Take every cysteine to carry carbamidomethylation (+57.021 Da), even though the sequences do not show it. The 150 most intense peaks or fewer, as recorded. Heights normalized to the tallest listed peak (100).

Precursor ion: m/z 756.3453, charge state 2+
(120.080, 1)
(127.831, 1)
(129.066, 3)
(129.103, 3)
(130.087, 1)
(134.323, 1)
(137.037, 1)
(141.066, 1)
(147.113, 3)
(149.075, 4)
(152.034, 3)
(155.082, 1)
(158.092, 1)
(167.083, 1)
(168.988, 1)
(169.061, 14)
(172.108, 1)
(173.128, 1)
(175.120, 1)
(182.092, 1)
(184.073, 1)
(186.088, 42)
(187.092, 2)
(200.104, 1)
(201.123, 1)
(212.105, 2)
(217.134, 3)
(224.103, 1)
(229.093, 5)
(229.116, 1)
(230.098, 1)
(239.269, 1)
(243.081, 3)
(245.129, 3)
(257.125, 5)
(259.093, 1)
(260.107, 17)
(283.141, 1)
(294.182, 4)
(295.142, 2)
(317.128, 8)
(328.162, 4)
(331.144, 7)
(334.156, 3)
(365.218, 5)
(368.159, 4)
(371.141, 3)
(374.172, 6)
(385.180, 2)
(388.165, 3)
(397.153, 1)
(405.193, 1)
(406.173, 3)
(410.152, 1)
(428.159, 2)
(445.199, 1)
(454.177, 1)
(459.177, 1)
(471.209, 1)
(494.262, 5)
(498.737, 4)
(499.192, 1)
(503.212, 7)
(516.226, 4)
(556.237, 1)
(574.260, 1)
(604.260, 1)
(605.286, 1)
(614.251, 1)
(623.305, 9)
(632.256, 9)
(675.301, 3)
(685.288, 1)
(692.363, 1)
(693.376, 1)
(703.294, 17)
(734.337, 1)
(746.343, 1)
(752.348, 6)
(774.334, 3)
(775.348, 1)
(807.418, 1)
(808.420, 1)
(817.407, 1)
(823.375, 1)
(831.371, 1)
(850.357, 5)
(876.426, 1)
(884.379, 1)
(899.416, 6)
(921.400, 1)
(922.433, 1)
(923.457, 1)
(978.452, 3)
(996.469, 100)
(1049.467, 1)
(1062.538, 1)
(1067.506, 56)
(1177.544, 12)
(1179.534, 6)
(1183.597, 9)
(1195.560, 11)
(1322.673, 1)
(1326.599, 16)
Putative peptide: GQMQAPFEEEAFK
Reliability: 99%
Not ruled out: none in contention
Elemental formula: C67H98N16O22S
Theoretical neutral mass: 1510.6762 Da
Precursor error: -0.1 ppm
Backbone bonds with an ion: 11 of 12
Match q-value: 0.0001
Peaks accounted for:
ion	m/z
imm. F	120.080
y1-H2O	129.103
y1-NH3	130.087
y1	147.113
a2	158.092
b2-NH3	169.061
int QA-CO	172.108
b2	186.088
b2 13C	187.092
int QA	200.104
int PF-CO	217.134
int PF	245.129
int EE	259.093
int QM	260.107
y2	294.182
b3	317.128
int MQA	331.144
y3	365.218
int PFE	374.172
int QMQ	388.165
b4-NH3	428.159
y4	494.262
y8++	498.737
int PFEE	503.212
b5	516.226
y5	623.305
int PFEEE	632.256
int PFEEEA	703.294
y6-H2O	734.337
y6	752.348
y7	899.416
y8-H2O	978.452
y8	996.469
y9	1067.506
y10-H2O	1177.544
y10	1195.560
y11	1326.599

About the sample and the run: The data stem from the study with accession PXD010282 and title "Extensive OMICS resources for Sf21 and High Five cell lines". The study covers Spodoptera frugiperda and Trichoplusia ni. The sample: strain: High Five; material: cells; extract: tryptic peptides, high pH reversed-phase prefractionated; method: MaxQuant Andromeda peak list, HCD FTMS. The enzyme used for digestion was trypsin. Note that fragments of known charge are reported as if singly charged.